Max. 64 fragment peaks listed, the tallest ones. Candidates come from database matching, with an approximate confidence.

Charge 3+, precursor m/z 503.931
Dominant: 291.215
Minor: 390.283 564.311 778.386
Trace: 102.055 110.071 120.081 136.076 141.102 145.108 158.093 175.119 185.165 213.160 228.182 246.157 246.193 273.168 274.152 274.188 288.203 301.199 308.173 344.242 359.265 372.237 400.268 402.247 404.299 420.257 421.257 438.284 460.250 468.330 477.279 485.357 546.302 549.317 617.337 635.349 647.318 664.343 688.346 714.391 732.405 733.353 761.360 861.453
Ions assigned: 291.215 y1 | 420.257 y2 | 477.279 y3 | 564.311 y4 | 635.349 y5 | 732.405 y6 | 308.173 b1 | 421.257 b2 | 549.317 b3 | 664.343 b4 | 778.386 b5 | 274.188 y1-17 | 402.247 y2-18 | 460.250 y3-17 | 546.302 y4-18 | 617.337 y5-18 | 714.391 y6-18 | 647.318 b4-17 | 761.360 b5-17 | 102.055 imm(E) | 136.076 imm(Y) | 145.108 intact tag
Peptide matches:
1. [iTRAQ4plex]-YLQDNPASGEK[iTRAQ4plex] | very strong
Modifications: an iTRAQ 4-plex tag on the N-terminus and an iTRAQ 4-plex tag on K11; Molecular formula: C60[13C]6H104N16[15N]2O22; Matched intensity: 69%; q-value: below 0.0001; Protein: Lanosterol 14-alpha demethylase (Cyp51a1, Q8K0C4); Precursor neutral mass: 1508.771 Da; Order taken from the database: none

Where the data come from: The sample under study is from Mus musculus. Sample conditions: material: sperm; itraq mix: Cmtm4 knockout and wild type. Proteolysis was carried out with trypsin. Run on Q Exactive.